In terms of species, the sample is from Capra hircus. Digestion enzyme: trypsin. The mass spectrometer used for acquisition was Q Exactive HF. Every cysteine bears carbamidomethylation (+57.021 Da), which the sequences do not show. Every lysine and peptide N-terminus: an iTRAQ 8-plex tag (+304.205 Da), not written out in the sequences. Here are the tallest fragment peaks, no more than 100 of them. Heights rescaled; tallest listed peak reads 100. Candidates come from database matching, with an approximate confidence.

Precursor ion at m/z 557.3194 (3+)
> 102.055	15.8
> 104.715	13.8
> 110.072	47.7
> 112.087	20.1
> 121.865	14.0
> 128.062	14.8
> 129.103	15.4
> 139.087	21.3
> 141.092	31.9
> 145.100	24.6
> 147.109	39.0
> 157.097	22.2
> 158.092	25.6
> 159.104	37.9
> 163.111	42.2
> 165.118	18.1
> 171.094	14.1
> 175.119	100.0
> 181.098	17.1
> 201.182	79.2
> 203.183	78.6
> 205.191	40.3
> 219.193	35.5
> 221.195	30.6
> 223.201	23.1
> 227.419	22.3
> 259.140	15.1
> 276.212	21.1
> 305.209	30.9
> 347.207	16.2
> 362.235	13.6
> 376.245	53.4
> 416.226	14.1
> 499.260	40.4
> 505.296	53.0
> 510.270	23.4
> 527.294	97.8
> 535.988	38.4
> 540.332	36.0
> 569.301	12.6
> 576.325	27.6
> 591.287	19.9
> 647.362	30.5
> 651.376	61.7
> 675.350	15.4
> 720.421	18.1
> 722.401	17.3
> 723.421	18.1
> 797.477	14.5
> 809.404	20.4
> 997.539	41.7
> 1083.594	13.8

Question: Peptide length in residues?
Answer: 10 residues long.

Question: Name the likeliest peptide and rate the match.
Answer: {"AEAAKPM[+15.9949]ATR": "almost certain, 99%"}

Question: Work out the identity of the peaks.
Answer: [(175.119, "y1"), (527.294, "y5-CH4SO"), (376.245, "b1"), (505.296, "b2"), (535.988, "p-CH4SO^3+"), (540.332, "b5^2+"), (305.209, "intact tag"), (647.362, "b4"), (576.325, "b3"), (158.092, "y1-NH3"), (112.087, "imm(R-NH3)"), (591.287, "y5"), (347.207, "y3"), (102.055, "imm(E)"), (259.140, "y2-NH3")]

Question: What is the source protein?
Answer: Collagen alpha-3(VI) chain (A0A8C2RV80), residues 2912 to 2921; it is shared, with other genes numbering 3.